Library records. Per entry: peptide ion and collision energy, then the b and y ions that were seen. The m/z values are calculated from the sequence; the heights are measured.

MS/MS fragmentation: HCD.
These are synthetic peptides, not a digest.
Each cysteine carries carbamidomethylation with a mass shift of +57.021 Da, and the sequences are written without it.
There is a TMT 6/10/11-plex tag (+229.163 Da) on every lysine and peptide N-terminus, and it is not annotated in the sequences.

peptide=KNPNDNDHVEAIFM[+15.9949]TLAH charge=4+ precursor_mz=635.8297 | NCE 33
156.077 <97> "y1"
227.114 <30> "y2"
294.218 <2> "b1^2"
340.198 <7> "y3"
351.239 <10> "b2^2"
368.178 <4> "y6^2"
441.246 <7> "y4"
456.787 <4> "b4^2"
465.246 <63> "b8^3"
498.268 <22> "b9^3"
514.300 <22> "b5^2"
541.283 <66> "b10^3"
564.962 <100> "b11^3"
571.322 <7> "b6^2"
587.428 <2> "b1"
588.281 <5> "y5"
602.656 <26> "b12^3"
642.824 <1> "y11^2"
651.679 <9> "b13^3"
697.365 <47> "b8^2"
700.691 <7> "b14^3"
701.471 <2> "b2"
734.374 <2> "b15^3"
735.349 <10> "y6"
746.899 <6> "b9^2"
795.747 <1> "b17^3"
811.420 <11> "b10^2"
846.939 <14> "b11^2"
848.433 <3> "y7"
903.481 <10> "b12^2"
919.471 <4> "y8"
977.015 <2> "b13^2"
1027.594 <1> "b5"
1048.513 <7> "y9"
1050.533 <2> "b14^2"
1147.582 <1> "y10"
1256.664 <2> "b7"

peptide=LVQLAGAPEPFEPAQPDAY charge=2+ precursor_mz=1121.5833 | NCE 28
182.081 <3> "y1"
253.118 <5> "y2"
343.254 <2> "b1"
368.145 <2> "y3"
442.323 <4> "b2"
465.198 <100> "y4"
570.381 <6> "b3"
593.257 <8> "y5"
683.465 <14> "b4"
754.502 <19> "b5"
761.346 <45> "y7"
811.524 <14> "b6"
882.561 <88> "b7"
890.389 <7> "y8"
1108.656 <50> "b9"
1134.510 <10> "y10"
1352.778 <12> "b11"
1360.606 <6> "y12"
1481.820 <54> "b12"
1649.910 <3> "b14"
1777.969 <19> "b15"

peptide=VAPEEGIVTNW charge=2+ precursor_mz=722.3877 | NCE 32
205.097 <8> "y1"
319.140 <12> "y2"
329.239 <6> "b1"
400.276 <19> "b2"
420.188 <5> "y3"
519.256 <1> "y4"
626.371 <12> "b4"
755.414 <15> "b5"
812.435 <100> "b6"
925.519 <82> "b7"
1024.588 <41> "b8"
1125.635 <13> "b9"
1239.678 <5> "b10"

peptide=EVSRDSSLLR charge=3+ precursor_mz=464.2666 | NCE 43
175.119 <100> "y1"
288.203 <16> "y2"
351.211 <8> "b4^2"
359.213 <58> "b1"
401.287 <14> "y3"
408.724 <14> "b5^2"
423.743 <2> "y7^2"
452.240 <7> "b6^2"
458.281 <36> "b2"
467.259 <6> "y8^2"
488.319 <20> "y4"
495.756 <34> "b7^2"
516.793 <14> "y9^2"
545.313 <15> "b3"
552.298 <13> "b8^2"
575.351 <33> "y5"
608.840 <5> "b9^2"
690.378 <17> "y6"
903.473 <1> "b6"
990.505 <2> "b7"

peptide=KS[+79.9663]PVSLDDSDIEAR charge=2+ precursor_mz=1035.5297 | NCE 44
175.119 <67> "y1"
246.156 <100> "y2"
375.199 <9> "y3"
488.283 <74> "y4"
587.428 <26> "b1"
603.310 <4> "y5"
690.342 <41> "y6"
805.369 <26> "y7"
1316.633 <4> "y12"

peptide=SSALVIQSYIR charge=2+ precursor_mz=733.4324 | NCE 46
175.119 <53> "y1"
288.203 <9> "y2"
317.202 <19> "b1"
404.234 <25> "b2"
451.266 <7> "y3"
475.271 <59> "b3"
538.298 <6> "y4"
588.355 <100> "b4"
666.357 <5> "y5"
687.424 <71> "b5"
779.441 <6> "y6"
800.508 <15> "b6"
878.509 <4> "y7"
928.567 <4> "b7"
991.594 <3> "y8"
1015.599 <1> "b8"
1062.631 <3> "y9"
1149.663 <3> "y10"

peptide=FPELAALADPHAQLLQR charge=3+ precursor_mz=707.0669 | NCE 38
175.119 <18> "y1"
303.178 <7> "y2"
377.239 <49> "b1"
416.262 <11> "y3"
433.254 <88> "y7^2"
481.780 <83> "y8^2"
529.346 <14> "y4"
539.294 <1> "y9^2"
603.334 <43> "b3"
631.354 <1> "y11^2"
657.404 <34> "y5"
666.873 <1> "y12^2"
696.380 <5> "b11^2"
716.418 <44> "b4"
728.441 <100> "y6"
731.898 <2> "b12^2"
787.455 <47> "b5"
795.927 <2> "b13^2"
852.470 <1> "b14^2"
858.492 <61> "b6"
865.500 <22> "y7"
871.981 <1> "y16^2"
962.553 <69> "y8"
971.576 <12> "b7"
1042.613 <6> "b8"
1077.580 <10> "y9"
1148.617 <8> "y10"
1157.640 <36> "b9"
1261.701 <2> "y11"
1332.738 <1> "y12"

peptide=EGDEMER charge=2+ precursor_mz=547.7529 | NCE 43
175.119 <100> "y1"
304.162 <11> "y2"
359.213 <17> "b1"
435.202 <22> "y3"
531.261 <76> "b3"
564.245 <57> "y4"
660.304 <89> "b4"
736.293 <28> "y6"
791.344 <25> "b5"
920.387 <15> "b6"

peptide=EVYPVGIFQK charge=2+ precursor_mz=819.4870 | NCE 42
359.213 <100> "b1"
376.276 <25> "y1"
458.281 <65> "b2"
504.334 <16> "y2"
621.345 <42> "b3"
651.403 <23> "y3"
718.397 <4> "b4"
764.487 <4> "y4"
817.466 <6> "b5"
821.508 <16> "y5"
874.487 <11> "b6"
920.577 <3> "y6"
987.571 <3> "b7"
1017.629 <16> "y7"
1134.640 <1> "b8"
1180.693 <3> "y8"

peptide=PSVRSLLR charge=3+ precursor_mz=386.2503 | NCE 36
175.119 <100> "y1"
201.147 <1> "y3^2"
288.203 <26> "y2"
322.714 <3> "y5^2"
327.223 <2> "b1"
335.216 <28> "b4^2"
372.248 <7> "y6^2"
378.732 <37> "b5^2"
401.287 <18> "y3"
414.255 <86> "b2"
415.764 <9> "y7^2"
435.274 <36> "b6^2"
488.319 <67> "y4"
513.323 <18> "b3"
644.420 <1> "y5"
669.424 <1> "b4"
756.457 <1> "b5"
830.521 <2> "y7"
869.541 <3> "b6"

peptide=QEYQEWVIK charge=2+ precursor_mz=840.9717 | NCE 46
358.229 <87> "b1"
376.276 <55> "y1"
487.271 <100> "b2"
489.360 <29> "y2"
588.428 <11> "y3"
650.335 <42> "b3"
774.508 <4> "y4"
778.393 <39> "b4"
903.550 <1> "y5"
907.436 <36> "b5"
1093.515 <5> "b6"
1192.584 <1> "b7"

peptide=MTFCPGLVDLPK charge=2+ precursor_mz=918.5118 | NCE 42
361.211 <47> "b1"
376.276 <37> "y1"
462.258 <47> "b2"
473.328 <100> "y2"
586.413 <30> "y3"
609.327 <28> "b3"
701.440 <7> "y4"
769.357 <27> "b4"
800.508 <4> "y5"
866.410 <1> "b5"
923.432 <13> "b6"
970.613 <1> "y7"
1036.516 <6> "b7"
1067.666 <4> "y8"
1135.584 <1> "b8"
1250.611 <7> "b9"

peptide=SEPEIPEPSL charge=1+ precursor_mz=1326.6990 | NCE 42
132.102 <2> "y1"
219.134 <16> "y2"
316.187 <29> "y3"
317.202 <62> "b1"
446.245 <100> "b2"
543.298 <32> "b3"
672.340 <92> "b4"
785.424 <5> "b5"